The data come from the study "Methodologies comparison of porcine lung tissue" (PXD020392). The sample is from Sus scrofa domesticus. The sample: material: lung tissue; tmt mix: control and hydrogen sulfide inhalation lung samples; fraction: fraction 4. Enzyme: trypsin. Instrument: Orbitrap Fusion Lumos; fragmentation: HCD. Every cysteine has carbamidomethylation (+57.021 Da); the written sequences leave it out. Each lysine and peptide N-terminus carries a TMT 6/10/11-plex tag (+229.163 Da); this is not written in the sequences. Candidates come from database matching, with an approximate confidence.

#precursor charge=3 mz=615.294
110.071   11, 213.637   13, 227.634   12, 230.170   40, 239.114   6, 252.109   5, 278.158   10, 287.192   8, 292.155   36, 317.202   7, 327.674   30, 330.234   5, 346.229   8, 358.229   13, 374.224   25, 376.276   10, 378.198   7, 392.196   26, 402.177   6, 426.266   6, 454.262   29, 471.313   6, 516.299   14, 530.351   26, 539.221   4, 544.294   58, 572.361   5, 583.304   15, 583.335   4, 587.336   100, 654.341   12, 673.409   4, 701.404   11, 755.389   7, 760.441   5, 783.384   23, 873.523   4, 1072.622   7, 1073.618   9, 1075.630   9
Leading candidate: SHEAEIVEGENHTY [tentative, 55%]
Precursor neutral mass: 1842.860 Da
Ion assignments: whole tag 230.170 | b3++ 292.155 | b4++ 327.674 | b2 454.262 | b5++ 392.196 | b5 783.384 | b3 583.304 | b4 654.341 | b2++ 227.634 | imm H 110.071 | a5 755.389 | b1 317.202 | a2 426.266 | y3-H2O 402.177